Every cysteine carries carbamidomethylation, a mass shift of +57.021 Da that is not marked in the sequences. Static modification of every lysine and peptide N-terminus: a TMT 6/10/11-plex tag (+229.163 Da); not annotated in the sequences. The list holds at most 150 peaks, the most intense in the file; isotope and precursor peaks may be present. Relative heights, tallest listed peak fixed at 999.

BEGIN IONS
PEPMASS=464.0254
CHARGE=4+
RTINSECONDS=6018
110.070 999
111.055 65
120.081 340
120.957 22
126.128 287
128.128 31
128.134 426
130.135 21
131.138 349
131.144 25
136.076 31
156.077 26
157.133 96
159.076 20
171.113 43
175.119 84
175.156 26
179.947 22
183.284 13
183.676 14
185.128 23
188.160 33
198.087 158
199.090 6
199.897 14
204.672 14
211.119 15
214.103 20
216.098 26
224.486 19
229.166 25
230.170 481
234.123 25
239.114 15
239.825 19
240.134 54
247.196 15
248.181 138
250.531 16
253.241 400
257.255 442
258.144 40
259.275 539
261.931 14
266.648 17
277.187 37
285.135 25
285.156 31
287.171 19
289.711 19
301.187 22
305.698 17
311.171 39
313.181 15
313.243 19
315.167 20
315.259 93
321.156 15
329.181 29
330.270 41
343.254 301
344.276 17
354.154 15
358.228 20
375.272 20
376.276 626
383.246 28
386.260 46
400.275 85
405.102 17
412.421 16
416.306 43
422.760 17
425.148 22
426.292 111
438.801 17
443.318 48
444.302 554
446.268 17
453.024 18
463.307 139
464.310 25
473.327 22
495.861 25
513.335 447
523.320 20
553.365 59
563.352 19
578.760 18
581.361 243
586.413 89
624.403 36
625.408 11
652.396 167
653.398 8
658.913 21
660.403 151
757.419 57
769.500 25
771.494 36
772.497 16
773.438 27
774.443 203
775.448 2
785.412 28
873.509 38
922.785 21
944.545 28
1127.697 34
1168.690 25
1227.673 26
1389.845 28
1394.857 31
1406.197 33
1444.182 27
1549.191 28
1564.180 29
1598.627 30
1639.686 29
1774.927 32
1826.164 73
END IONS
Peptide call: LTHAIGSAVNFHK (very high)
Chemical formula: C79[13C]8H139N21[15N]2O21
Monoisotopic mass: 1852.0725 Da
Mass error: -0.0 ppm
Intensity explained: 65%
Protein: Link domain-containing protein (MGAL_10B058414, A0A8B6BRW7)
Protein positions: 504-516
Protein's organism: Mytilus galloprovincialis
Stretches of unproven order: G6-S7
Identified fragments:
ion	m/z
Imm-H	110.070
y1	376.276
b2	444.302
cleaved tag	230.170
y2	513.335
reporter ion	128.134
reporter ion	131.138
Imm-F	120.081
b1	343.254
reporter ion	126.128
b3	581.361
y4	774.443
b4	652.396
int. GSA-H2O	198.087
y3	660.403
b2-H2O	426.292
int. AI-CO	157.133
a1	315.259
a3	553.365
y4-NH3	757.419
int. IGS-H2O	240.134
int. IG	171.113
a2	416.306
int. IGS	258.144
y5	873.509
a4	624.403
int. AVN	285.156
reporter ion	128.128
int. AIGS	329.181
y6	944.545
b5²⁺	383.246
int. GSA	216.098
int. FH	285.135
reporter ion	131.144
int. AI	185.128
reporter ion	130.135
int. GSAV	315.167
int. SA	159.076
b3-H2O	563.352
b7-H2O²⁺	446.268
int. TH	239.114
int. TH-CO	211.119
a4 iso1	625.408
b4 iso1	653.398
int. GSA-H2O iso1	199.090
y4 iso1	775.448

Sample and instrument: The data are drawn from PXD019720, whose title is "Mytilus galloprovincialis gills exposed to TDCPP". The sample is from Mytilus galloprovincialis. Conditions of this sample: run type: fraction series; material: gills; mixed conditions: control, solvent control (acetone) and TDCPP 10 µg/L at 7 and 28 days; extract: high pH reversed-phase peptide fraction; fraction: fraction 8. Digestion was done with trypsin. Analysis was carried out on LTQ Orbitrap Elite.